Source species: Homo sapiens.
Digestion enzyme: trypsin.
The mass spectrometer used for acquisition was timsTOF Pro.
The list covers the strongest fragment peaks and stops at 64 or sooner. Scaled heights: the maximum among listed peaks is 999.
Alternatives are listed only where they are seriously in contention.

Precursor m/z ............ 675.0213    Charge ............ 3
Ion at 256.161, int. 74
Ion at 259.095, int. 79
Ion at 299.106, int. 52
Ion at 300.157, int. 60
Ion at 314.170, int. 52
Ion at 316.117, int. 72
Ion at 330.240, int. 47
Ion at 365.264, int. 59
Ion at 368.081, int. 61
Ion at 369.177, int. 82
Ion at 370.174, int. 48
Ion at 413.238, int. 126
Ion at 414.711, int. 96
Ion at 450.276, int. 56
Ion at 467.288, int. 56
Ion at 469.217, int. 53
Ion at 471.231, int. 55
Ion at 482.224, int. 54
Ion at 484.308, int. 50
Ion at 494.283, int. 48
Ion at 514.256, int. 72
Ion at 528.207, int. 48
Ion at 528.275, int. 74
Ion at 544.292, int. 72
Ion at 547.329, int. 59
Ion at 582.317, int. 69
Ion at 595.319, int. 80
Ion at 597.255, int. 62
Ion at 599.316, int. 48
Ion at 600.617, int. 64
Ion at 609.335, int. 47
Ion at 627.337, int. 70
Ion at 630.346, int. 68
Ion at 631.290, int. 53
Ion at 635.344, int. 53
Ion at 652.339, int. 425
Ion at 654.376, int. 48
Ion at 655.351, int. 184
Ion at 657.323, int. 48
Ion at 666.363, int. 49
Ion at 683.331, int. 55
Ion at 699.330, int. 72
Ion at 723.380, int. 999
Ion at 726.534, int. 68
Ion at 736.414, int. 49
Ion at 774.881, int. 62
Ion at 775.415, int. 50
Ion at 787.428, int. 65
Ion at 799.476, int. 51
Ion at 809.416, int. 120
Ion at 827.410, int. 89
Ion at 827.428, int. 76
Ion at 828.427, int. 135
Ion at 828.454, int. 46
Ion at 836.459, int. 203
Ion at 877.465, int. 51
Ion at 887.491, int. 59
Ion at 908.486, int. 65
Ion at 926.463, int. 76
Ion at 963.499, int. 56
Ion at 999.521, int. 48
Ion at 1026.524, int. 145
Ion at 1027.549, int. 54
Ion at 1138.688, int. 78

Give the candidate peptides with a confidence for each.
EEGVVLEAVAW(kyn)LAGGTVYR (90%)

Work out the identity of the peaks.
y5 at 595.319, y6 at 652.339, y7 at 723.380, y8 at 836.459, y9 at 1026.524, b2 at 259.095, b3 at 316.117, b5 at 514.256, b6 at 627.337, b8 at 827.410, b6-H2O at 609.335, b8-H2O at 809.416, b9-H2O at 908.486, EAV internal at 300.157, LEA internal at 314.170, VLEA internal at 413.238

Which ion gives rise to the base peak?
m/z 723.380, ion y7, the last 7 residues (AGGTVYR), charge 1+.

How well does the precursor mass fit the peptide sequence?
The m/z should be 675.0213 in theory, so the error is -0.1 ppm.

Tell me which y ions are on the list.
y5, y6, y7, y8 and y9.